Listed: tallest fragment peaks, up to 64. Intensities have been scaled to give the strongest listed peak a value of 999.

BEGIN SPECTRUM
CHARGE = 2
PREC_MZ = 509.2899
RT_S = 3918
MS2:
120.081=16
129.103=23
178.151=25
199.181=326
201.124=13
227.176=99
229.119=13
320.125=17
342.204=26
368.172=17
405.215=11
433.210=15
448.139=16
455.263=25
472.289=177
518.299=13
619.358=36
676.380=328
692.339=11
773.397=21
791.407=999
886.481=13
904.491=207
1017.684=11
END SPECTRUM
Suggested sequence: LLDGFPRTV
Probability: 0.99
Mods: none; Formula: C47H76N12O13; Explained intensity: 95%; Neutral mass: 1016.565 Da
Peak annotations:
imm F	120.08
a(2)	199.18
y(2)-H2O	201.12
b(2)	227.18
internal LD	229.12
internal DGF	320.13
b(3)	342.20
internal LDGF	433.21
y(4)-NH3	455.26
y(4)	472.29
y(5)	619.36
y(6)	676.38
y(7)-H2O	773.40
y(7)	791.41
y(8)-H2O	886.48
y(8)	904.49

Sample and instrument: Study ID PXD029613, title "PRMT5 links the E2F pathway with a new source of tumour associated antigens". Species of origin: Homo sapiens. The workflow contained no protease digestion step. Instrument = Orbitrap Fusion Lumos.